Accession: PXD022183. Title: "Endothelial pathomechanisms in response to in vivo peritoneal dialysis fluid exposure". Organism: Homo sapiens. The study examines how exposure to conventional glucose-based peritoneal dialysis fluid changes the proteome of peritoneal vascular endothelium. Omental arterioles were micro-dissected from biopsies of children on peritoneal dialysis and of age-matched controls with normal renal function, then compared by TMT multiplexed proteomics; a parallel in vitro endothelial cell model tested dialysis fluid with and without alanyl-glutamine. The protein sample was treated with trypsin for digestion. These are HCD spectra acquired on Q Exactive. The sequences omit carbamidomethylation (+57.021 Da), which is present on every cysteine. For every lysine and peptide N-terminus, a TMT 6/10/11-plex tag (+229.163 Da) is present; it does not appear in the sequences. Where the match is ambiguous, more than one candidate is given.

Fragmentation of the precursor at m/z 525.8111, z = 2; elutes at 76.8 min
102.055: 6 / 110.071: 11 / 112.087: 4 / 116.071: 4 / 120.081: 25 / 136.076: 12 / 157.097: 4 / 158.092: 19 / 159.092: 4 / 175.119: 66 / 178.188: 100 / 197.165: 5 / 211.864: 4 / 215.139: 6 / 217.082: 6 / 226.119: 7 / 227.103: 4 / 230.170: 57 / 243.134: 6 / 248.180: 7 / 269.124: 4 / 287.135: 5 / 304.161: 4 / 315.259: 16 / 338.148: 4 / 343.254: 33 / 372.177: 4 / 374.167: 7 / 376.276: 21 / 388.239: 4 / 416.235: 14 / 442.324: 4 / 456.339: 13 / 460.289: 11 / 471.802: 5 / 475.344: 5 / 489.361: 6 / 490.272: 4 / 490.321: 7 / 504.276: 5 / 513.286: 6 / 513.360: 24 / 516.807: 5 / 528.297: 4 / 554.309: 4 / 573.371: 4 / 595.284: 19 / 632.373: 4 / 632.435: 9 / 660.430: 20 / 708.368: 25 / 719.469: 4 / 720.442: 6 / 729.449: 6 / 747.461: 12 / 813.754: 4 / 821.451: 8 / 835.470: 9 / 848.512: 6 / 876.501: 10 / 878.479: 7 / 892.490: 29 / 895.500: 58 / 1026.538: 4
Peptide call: LIGFSER
Assignment confidence: 0.95
Modifications: only the fixed ones
Monoisotopic mass: 1049.6072 Da
Matched intensity: 48%
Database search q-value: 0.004
Organism: Homo sapiens
Observed mass: 1049.608 Da
Order not fixed by the main ion series: none
Fragment ions:
102.055  imm E
112.087  imm R-NH3
120.081  imm F
158.092  y1-NH3+
175.119  y1+
230.170  whole tag
287.135  y2-NH3+
304.161  y2+
315.259  a1+
343.254  b1+
374.167  y3-NH3+
456.339  b2+
513.360  b3+
516.807  prec-H2O++
595.284  y5+
632.435  a4+
660.430  b4+
708.368  y6+
719.469  a5+
729.449  b5-H2O+
747.461  b5+
848.512  a6+
876.501  b6+